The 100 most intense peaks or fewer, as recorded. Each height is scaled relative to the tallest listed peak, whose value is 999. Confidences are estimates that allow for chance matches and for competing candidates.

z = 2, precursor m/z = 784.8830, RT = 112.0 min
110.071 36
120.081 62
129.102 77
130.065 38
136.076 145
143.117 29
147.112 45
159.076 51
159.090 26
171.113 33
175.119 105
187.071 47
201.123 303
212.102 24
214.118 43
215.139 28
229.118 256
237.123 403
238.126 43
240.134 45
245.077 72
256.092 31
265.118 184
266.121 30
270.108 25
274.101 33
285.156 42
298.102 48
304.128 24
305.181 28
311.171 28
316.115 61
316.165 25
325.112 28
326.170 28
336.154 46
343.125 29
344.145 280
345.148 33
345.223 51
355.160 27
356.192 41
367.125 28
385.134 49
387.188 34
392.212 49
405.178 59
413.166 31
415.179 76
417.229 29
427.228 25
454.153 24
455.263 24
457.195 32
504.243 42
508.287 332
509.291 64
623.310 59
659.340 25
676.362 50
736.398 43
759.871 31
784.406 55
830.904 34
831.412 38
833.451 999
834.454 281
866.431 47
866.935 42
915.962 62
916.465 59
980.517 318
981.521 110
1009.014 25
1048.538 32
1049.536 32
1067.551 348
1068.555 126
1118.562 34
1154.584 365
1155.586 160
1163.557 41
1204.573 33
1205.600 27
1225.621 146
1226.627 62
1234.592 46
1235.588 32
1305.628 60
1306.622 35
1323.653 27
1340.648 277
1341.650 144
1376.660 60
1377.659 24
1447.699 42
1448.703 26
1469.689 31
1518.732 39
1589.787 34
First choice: VEDASSFPLDYGIR - 99%
Modified residues: none
Chemical formula: C70H105N17O24
Error: -0.2 ppm
Explained intensity: 67%
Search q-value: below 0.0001
Observed mass: 1567.751 Da
Residues whose order the peaks leave open: G12-I13
Peaks accounted for: 175.119 y1, 345.223 y3, 508.287 y4, 623.310 y5, 736.398 y6, 833.451 y7, 417.229 y7++, 980.517 y8, 1067.551 y9, 1154.584 y10, 1225.621 y11, 1340.648 y12, 1469.689 y13, 229.118 b2, 344.145 b3, 415.179 b4, 201.123 a2, 387.188 a4, 143.117 int(GI-CO), 159.076 int(AS), 171.113 int(GI), 187.071 int(DA), 245.077 int(ED), 256.092 int(DAS-H2O), 274.101 int(DAS), 298.102 int(EDA-H2O), 316.115 int(EDA), 326.170 int(PLD), 659.340 int(PLDYGI), 120.081 immonium F, 136.076 immonium Y, 345.148 b3 M+1, 509.291 y4 M+1, 834.454 y7 M+1, 981.521 y8 M+1, 1068.555 y9 M+1, 1155.586 y10 M+1, 1226.627 y11 M+1, 1341.650 y12 M+1
Probably co-isolated: TYASVVAAAAAAAADKEDGGAVSSAK (3+), giving 147.112 y1, 265.118 b2, 305.181 y3, 336.154 b3, 392.212 y4, 676.362 y8, 1163.557 y12, 1234.592 y13, 1305.628 y14, 1376.660 y15, 1447.699 y16, 1518.732 y17

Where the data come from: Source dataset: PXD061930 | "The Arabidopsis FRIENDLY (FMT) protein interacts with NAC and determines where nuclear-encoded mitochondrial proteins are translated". The material is from Arabidopsis thaliana. Experimental condition: material: seedlings; time: 8 days growth, 6 h biotin labelling; medium: liquid medium; extract: streptavidin-purified biotinylated proteins, on-bead trypsin digest. Protease: trypsin. Tandem mass spectra were obtained on Q Exactive Plus.